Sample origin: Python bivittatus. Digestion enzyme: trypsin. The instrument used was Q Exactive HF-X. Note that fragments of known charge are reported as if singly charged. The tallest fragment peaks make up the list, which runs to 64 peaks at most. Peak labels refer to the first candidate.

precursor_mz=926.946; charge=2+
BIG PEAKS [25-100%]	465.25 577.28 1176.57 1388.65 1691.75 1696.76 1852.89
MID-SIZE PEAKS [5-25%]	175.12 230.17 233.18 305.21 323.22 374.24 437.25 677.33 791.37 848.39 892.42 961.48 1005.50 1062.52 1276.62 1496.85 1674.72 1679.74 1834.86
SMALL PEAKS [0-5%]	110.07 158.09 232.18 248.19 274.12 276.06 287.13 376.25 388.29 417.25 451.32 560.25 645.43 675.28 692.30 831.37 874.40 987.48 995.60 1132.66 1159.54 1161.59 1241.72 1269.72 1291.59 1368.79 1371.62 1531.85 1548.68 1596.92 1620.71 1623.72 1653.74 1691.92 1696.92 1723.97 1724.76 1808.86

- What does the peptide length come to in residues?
  Its length is 13 residues.

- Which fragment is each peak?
  175.12 is y1 | 417.25 is y3 | 577.28 is y4 | 692.30 is y5 | 848.39 is y7 | 961.48 is y8 | 1176.57 is y10 | 1291.59 is y11 | 1388.65 is y12 | 465.25 is b1 | 677.33 is b3 | 791.37 is b4 | 892.42 is b5 | 1005.50 is b6 | 1062.52 is b7 | 1161.59 is b8 | 1276.62 is b9 | 158.09 is y1-NH3 | 287.13 is y2-NH3 | 560.25 is y4-NH3 | 675.28 is y5-NH3 | 831.37 is y7-NH3 | 1159.54 is y10-NH3 | 1371.62 is y12-NH3 | 874.40 is b5-H2O | 987.48 is b6-H2O | 437.25 is a1 | 1852.89 is precursor | 274.12 is C[Carbamidomethyl]L internal | 276.06 is DC[Carbamidomethyl] internal | 305.21 is cleaved tag

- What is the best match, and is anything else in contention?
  {"[TMTpro]-C[Carbamidomethyl]PDNTIGVDC[Carbamidomethyl]LER": "99%"}